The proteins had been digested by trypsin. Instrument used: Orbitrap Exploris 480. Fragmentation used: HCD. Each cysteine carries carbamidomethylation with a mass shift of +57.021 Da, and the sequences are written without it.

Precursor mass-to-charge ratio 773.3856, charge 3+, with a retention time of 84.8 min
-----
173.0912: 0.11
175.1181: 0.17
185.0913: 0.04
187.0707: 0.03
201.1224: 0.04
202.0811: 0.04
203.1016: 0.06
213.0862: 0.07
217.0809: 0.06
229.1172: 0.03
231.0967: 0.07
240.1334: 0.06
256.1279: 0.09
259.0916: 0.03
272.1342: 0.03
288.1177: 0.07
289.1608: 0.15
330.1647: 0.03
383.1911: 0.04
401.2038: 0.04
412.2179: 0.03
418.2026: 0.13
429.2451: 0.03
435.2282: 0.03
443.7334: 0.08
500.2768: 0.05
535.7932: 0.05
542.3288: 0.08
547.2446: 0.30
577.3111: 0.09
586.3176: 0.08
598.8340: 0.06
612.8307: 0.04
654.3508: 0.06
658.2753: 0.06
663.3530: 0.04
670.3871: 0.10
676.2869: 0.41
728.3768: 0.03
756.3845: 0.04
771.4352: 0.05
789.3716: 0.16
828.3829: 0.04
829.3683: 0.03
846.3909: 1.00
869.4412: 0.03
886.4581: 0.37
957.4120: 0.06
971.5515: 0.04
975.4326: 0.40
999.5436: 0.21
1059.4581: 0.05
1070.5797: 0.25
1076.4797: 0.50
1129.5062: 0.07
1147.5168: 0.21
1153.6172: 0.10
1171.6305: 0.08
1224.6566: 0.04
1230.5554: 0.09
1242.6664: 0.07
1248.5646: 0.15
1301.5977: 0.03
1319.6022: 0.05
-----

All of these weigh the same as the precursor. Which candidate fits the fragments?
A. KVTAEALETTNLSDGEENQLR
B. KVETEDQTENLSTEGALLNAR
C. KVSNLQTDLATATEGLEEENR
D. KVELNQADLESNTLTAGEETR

The answer is C.

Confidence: 99%
Matched peaks:
175.12: y1
289.16: y2
418.20: y3
547.24: y4
676.29: y5
789.37: y6
846.39: y7
975.43: y8
1076.48: y9
1147.52: y10
1248.56: y11
1319.60: y12
429.25: b4
542.33: b5
670.39: b6
771.44: b7
886.46: b8
443.73: b8++
999.54: b9
500.28: b9++
1070.58: b10
535.79: b10++
1171.63: b11
586.32: b11++
1242.67: b12
272.13: y2-NH3
658.28: y5-H2O
828.38: y7-H2O
829.37: y7-NH3
1059.46: y9-NH3
1129.51: y10-H2O
1230.56: y11-H2O
1301.60: y12-H2O
412.22: b4-NH3
869.44: b8-NH3
1153.62: b11-H2O
577.31: b11-H2O++
1224.66: b12-H2O
612.83: b12-H2O++
663.35: b13-H2O++
756.38: b15-H2O++
971.55: a9
173.09: int AT
187.07: int EG
201.12: int DL-CO
202.08: int SN
203.10: int TE-CO
213.09: int TE-H2O
217.08: int TD
229.12: int DL
231.10: int TE
259.09: int EE
288.12: int TEG
330.16: int TDL
401.20: int TDLA